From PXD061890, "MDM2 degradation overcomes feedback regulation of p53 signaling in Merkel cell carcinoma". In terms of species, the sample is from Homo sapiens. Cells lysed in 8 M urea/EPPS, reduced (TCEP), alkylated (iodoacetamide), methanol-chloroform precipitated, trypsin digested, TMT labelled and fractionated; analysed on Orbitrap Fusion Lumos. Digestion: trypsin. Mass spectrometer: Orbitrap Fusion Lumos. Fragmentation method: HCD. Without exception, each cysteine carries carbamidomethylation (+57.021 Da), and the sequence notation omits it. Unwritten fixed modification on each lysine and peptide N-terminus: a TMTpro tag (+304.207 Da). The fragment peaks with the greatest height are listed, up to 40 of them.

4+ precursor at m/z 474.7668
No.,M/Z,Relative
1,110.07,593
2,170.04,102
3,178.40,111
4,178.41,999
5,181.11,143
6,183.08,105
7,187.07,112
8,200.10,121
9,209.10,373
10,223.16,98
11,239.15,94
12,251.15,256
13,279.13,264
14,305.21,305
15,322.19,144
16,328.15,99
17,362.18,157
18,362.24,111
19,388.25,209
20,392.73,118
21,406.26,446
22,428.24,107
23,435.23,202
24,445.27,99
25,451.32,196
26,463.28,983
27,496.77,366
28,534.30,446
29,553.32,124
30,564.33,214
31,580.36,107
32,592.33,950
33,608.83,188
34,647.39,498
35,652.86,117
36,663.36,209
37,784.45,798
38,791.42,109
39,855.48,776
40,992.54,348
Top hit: TGEAQIHAHLVRPY
Match confidence: 0.99
Mods: only the fixed ones; Mass error: +2.3 ppm; Explained intensity: 81%; Cleavages seen: 12 of 13; From protein: GDP-fucose protein O-fucosyltransferase 1 (POFUT1, Q9H488); Location: 221-234; Organism: Homo sapiens; Precursor neutral mass: 1895.038 Da; Order not shown by the fragments: P13-Y14
Matched peaks:
| m/z | ion |
|---|---|
| 279.13 | y2 |
| 435.23 | y3 |
| 534.30 | y4 |
| 647.39 | y5 |
| 784.45 | y6 |
| 392.73 | y6^2+ |
| 855.48 | y7 |
| 428.24 | y7^2+ |
| 992.54 | y8 |
| 496.77 | y8^2+ |
| 553.32 | y9^2+ |
| 652.86 | y11^2+ |
| 406.26 | b1 |
| 463.28 | b2 |
| 592.33 | b3 |
| 663.36 | b4 |
| 791.42 | b5 |
| 608.83 | y10-NH3^2+ |
| 445.27 | b2-H2O |
| 564.33 | a3 |
| 181.11 | internal HA-CO |
| 187.07 | internal GE |
| 200.10 | internal AQ |
| 209.10 | internal HA |
| 223.16 | internal IH-CO |
| 251.15 | internal IH |
| 322.19 | internal IHA |
| 110.07 | immonium H |
| 305.21 | cleaved tag |